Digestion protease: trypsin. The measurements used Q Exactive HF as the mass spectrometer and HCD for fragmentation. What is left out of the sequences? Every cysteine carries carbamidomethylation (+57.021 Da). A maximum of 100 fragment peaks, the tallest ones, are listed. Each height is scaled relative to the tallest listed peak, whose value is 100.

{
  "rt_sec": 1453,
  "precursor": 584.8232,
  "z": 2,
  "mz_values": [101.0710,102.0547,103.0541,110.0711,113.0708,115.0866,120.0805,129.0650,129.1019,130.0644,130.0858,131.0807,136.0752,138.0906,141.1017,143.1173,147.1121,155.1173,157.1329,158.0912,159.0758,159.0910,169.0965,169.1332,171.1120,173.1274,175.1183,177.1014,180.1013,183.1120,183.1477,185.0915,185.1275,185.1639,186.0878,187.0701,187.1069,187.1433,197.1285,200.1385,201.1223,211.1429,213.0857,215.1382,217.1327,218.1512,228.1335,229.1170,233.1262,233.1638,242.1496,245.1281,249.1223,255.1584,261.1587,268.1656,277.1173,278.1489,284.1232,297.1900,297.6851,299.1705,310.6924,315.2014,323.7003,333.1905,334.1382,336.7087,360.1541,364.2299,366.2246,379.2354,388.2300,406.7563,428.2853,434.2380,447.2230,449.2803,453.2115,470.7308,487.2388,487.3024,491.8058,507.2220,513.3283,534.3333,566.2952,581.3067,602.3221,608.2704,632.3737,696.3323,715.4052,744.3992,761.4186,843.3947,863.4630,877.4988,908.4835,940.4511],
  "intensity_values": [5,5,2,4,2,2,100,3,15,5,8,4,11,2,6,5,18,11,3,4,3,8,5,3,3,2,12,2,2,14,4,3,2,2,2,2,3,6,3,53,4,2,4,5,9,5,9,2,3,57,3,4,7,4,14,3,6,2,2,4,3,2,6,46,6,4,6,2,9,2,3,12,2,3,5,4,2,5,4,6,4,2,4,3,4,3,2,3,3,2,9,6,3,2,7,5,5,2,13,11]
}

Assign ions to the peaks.
147.1121 y1 +K, 218.1512 y2 +A, 315.2014 y3 +P, 428.2853 y4 +L, 632.3737 y6 +GF, 761.4186 y7 +E, 908.4835 y8 +F, 261.1587 b2 +FI, 129.1019 y1-H2O, 130.0858 y1-NH3, 200.1385 y2-H2O, 201.1223 y2-NH3, 297.1900 y3-H2O, 233.1638 a2, 334.1382 internal-FEG, 447.2230 internal-IFEG, 102.0547 immonium E, 120.0805 immonium F

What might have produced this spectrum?
FIFEGFLPAK (confident, 99%)

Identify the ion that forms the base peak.
What appears at m/z 120.0805 is immonium F, namely the immonium ion of phenylalanine.

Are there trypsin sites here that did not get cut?
None.